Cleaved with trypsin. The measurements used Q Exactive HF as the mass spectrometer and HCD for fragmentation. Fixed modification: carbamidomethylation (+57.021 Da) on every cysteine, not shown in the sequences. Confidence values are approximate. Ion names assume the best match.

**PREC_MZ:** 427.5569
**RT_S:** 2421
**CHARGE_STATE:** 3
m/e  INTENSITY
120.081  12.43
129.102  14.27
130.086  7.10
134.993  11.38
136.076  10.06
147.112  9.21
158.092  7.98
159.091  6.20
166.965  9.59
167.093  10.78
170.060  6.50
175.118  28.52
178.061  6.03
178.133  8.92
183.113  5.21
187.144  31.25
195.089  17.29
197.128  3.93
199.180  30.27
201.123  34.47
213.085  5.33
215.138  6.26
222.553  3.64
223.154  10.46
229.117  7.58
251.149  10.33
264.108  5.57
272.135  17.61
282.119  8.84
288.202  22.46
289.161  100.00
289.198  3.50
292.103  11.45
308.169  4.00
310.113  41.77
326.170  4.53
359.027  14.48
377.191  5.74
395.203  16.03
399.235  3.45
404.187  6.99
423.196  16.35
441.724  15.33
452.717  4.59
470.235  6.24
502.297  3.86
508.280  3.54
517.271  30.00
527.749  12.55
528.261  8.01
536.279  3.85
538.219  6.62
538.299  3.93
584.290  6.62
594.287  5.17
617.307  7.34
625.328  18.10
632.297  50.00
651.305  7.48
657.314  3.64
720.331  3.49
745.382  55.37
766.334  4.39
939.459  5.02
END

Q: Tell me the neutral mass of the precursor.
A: 1279.649 Da, i.e. (m/z − 1.00728) × 3.

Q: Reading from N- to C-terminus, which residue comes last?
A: Arginine [R].

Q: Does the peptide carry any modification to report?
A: Yes, record deamidation on N3.

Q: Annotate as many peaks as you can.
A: y1-NH3 158.09 | internal-GH-CO 167.09 | y1 175.12 | internal-GH 195.09 | a2 199.18 | internal-IN(deam)-CO 201.12 | internal-HL-CO 223.15 | internal-IN(deam) 229.12 | internal-HL 251.15 | y2-NH3 272.14 | y2 289.16 | internal-GHL 308.17 | internal-N(deam)GH 310.11 | y3 404.19 | internal-IN(deam)GH 423.20 | y7++ 441.72 | y8++ 470.24 | y4 517.27 | y9++ 527.75 | b5 536.28 | y10++ 584.29 | y5 632.30 | y6 745.38 | y8 939.46

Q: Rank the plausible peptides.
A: {"IIN(deam)GHLDLDNR": 0.99}

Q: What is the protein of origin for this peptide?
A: E3 UFM1-protein ligase 1 (Ufl1, Q8CCJ3), residues 164 to 174.

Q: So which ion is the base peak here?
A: Ion y2 is the peak at m/z 289.161: the last 2 residues (NR), charge 1+.

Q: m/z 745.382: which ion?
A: m/z 745.382 is identified as y6, representing the last 6 residues (LDLDNR), charge 1+.